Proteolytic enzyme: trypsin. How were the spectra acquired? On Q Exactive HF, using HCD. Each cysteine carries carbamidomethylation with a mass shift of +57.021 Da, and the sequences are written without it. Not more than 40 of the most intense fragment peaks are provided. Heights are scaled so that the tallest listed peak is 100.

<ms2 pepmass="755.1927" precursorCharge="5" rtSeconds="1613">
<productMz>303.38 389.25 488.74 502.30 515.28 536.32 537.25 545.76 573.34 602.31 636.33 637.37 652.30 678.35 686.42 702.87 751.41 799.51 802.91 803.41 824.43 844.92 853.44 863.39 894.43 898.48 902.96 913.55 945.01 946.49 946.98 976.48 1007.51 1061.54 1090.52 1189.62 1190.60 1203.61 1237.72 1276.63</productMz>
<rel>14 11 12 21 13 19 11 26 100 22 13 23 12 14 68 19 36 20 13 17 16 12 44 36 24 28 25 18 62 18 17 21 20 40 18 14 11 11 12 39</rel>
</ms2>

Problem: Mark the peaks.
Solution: 389.25 -> y3+ +TLR; 536.32 -> y4+ +F; 637.37 -> y5+ +T; 751.41 -> y6+ +N; 898.48 -> y7+ +F; 1061.54 -> y8+ +Y; 1189.62 -> y9+ +Q; 1276.63 -> y10+ +S; 702.87 -> y11++ +K; 802.91 -> y13++ +AE; 853.44 -> y14++ +T; 902.96 -> y15++ +V; 602.31 -> y15+++; 946.49 -> y16++ +S; 803.41 -> y21+++; 515.28 -> b5+; 678.35 -> b6+ +Y; 894.43 -> b8+ +SE; 1007.51 -> b9+ +I; 844.92 -> y14-NH3++; 824.43 -> b16-H2O++

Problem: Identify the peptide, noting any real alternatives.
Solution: KASEVYSEISKAASLTNTSVTAEKSQYFNTFTLR (0.90)

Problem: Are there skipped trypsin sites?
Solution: 3 altogether: after K1, K11 and K24.